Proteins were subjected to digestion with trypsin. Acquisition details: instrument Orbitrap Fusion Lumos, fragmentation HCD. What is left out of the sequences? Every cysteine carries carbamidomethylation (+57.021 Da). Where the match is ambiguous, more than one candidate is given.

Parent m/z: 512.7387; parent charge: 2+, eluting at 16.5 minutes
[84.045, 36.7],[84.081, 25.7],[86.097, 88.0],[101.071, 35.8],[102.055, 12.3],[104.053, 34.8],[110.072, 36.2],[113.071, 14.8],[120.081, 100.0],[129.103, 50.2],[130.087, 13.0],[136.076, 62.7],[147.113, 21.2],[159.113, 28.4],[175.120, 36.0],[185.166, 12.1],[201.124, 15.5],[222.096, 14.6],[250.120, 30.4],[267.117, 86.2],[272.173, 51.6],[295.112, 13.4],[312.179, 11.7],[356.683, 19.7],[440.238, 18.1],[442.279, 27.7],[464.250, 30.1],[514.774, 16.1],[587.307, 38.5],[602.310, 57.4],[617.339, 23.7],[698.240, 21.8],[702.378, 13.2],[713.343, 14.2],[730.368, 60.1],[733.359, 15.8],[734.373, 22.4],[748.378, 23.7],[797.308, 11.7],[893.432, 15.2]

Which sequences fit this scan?
1. MYQCGIPR	0.99

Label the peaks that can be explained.
175.120 -> y1, 272.173 -> y2, 442.279 -> y4, 602.310 -> y5, 730.368 -> y6, 893.432 -> y7, 295.112 -> b2, 713.343 -> y6-17, 267.117 -> a2, 84.045 -> immonium Q-17, 86.097 -> immonium L/I, 101.071 -> immonium Q, 104.053 -> immonium M, 136.076 -> immonium Y

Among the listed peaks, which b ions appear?
b2.

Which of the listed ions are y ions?
y1, y2, y4, y5, y6 and y7.

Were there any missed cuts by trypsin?
Zero.

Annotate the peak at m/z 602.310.
The ion at m/z 602.310 is y5, corresponding to the last 5 residues (CGIPR), charge 1+.